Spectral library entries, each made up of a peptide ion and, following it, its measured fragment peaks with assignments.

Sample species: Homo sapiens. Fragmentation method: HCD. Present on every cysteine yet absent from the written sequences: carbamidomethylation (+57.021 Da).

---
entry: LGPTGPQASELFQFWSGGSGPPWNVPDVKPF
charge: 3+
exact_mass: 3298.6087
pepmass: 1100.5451
mz_values: [120.081, 129.103, 130.065, 159.092, 213.087, 226.155, 228.171, 263.140, 276.135, 312.156, 373.226, 381.195, 391.234, 422.242, 440.251, 490.303, 495.237, 497.254, 526.275, 539.323, 552.265, 566.311, 594.305, 599.810, 634.307, 648.344, 651.330, 677.353, 702.384, 705.371, 722.385, 737.376, 737.878, 738.370, 795.377, 801.451, 806.383, 809.412, 830.410, 852.403, 905.446, 915.493, 916.511, 920.449, 921.436, 938.460, 939.443, 1033.546, 1051.542, 1125.524, 1126.512, 1180.605, 1198.621, 1291.631, 1295.687, 1299.635, 1326.670, 1352.702, 1439.724, 1456.729, 1473.749, 1553.780, 1640.829, 1660.838]
intensity_values: [19, 16, 5, 26, 21, 6, 12, 75, 8, 44, 5, 4, 43, 5, 50, 14, 13, 5, 4, 7, 5, 5, 26, 7, 5, 20, 18, 4, 100, 4, 11, 7, 8, 8, 4, 11, 7, 6, 4, 8, 5, 11, 5, 6, 6, 14, 17, 17, 21, 7, 5, 4, 18, 5, 18, 5, 14, 10, 4, 4, 13, 6, 7, 4]
assignment: ["imm. F", null, null, "imm. W", "int(PD)", "int(KP)", "int(VK)", "y2", "int(FQ)", "int(VPD)", "y3-H2O", "int(PPW)", "y3", null, "int(PDVK)", "y4", "int(PPWN)", "int(PWNV)", null, null, null, null, "int(PPWNV)", null, null, "y11++", null, null, "y6", null, "b8", null, null, null, null, "y7", null, "b9", null, null, null, "y8", null, "b10-H2O", "b10-NH3", "b10", null, null, "b11", null, null, "b12-H2O", "b12", null, "y11", null, "b13", "y12", "y13", null, "b14", "y15", null, null]
ID confidence: secure, 99%